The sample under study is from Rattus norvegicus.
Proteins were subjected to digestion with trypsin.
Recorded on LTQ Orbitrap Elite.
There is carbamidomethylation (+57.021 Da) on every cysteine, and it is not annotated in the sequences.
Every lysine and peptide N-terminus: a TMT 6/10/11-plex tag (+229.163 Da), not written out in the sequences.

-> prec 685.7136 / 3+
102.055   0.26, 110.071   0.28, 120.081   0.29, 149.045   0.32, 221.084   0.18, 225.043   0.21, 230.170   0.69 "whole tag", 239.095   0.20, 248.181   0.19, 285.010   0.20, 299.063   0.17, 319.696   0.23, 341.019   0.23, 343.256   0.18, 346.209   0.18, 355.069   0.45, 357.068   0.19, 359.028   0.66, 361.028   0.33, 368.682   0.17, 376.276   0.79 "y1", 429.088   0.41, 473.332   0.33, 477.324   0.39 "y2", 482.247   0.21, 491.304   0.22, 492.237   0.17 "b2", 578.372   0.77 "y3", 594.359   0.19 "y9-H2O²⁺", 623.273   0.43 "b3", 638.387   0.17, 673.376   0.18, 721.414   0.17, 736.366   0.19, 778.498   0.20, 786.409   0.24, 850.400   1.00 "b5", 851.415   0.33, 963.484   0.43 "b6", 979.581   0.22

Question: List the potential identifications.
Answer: DM(ox)MLNIINSSITTK
Posterior probability: 0.90
Not ruled out: DMM(ox)LNIINSSITTK (prob. 0.10)
Positional isomers that this scan does not fully resolve.